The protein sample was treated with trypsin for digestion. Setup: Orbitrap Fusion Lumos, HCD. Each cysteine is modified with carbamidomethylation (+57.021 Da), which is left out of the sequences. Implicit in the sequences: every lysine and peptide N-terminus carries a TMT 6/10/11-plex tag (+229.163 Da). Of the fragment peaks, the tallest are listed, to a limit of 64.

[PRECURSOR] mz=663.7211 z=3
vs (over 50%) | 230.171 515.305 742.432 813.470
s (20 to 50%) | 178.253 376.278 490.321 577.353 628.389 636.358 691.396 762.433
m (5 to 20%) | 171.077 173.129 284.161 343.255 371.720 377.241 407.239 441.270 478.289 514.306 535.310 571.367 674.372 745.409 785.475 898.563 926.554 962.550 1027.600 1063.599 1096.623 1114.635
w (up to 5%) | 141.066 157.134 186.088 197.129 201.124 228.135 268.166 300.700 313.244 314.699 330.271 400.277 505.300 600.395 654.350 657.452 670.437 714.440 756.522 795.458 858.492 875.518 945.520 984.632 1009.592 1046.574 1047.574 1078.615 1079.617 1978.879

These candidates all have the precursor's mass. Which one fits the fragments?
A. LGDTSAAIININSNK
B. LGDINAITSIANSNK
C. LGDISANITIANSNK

Answer B: LGDINAITSIANSNK. For the b and y ions, the match counts are 7 for A, 17 for B and 11 for C.

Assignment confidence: 99%
Assigned peaks: 173.129 is internal SI-CO; 186.088 is internal NA; 201.124 is internal SI; 228.135 is internal IN; 230.171 is whole tag; 343.255 is b1+; 376.278 is y1+; 400.277 is b2+; 490.321 is y2+; 515.305 is b3+; 577.353 is y3+; 600.395 is a4+; 628.389 is b4+; 674.372 is y4-NH3+; 691.396 is y4+; 714.440 is a5+; 742.432 is b5+; 745.409 is y5-NH3+; 762.433 is y5+; 785.475 is a6+; 795.458 is b6-H2O+; 813.470 is b6+; 858.492 is y6-NH3+; 875.518 is y6+; 898.563 is a7+; 926.554 is b7+; 945.520 is y7-NH3+; 962.550 is y7+; 1009.592 is b8-H2O+; 1027.600 is b8+; 1046.574 is y8-NH3+; 1047.574 is y8-NH3+ isotope; 1063.599 is y8+; 1096.623 is b9-H2O+; 1114.635 is b9+